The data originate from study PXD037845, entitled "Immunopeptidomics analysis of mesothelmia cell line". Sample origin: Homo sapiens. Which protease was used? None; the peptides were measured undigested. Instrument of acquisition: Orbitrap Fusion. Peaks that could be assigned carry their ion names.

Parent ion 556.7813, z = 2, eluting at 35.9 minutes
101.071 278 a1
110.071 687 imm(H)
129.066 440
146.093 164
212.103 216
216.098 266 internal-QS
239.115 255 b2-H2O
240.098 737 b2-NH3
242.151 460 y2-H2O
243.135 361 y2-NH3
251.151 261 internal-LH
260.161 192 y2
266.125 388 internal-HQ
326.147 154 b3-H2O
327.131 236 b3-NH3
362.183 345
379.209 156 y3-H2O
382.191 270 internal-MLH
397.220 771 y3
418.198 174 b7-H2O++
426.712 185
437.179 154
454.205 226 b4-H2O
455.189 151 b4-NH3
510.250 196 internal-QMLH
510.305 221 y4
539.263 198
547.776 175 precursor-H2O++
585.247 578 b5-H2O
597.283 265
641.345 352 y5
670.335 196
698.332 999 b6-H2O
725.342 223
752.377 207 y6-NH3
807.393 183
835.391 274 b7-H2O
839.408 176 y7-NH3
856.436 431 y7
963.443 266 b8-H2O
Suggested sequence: QQSQMLHQL, confident, 99%
Monoisotopic mass: 1111.5444 Da
Precursor mass error: +3.3 ppm
Cleavages seen: 5 of 8
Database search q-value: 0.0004
Protein: Myelin regulatory factor (MYRF, Q9Y2G1)
Protein positions: 232-240
Protein's organism: Homo sapiens
Precursor neutral mass: 1111.548 Da
Residues the ladder does not order: S3-Q4, Q8-L9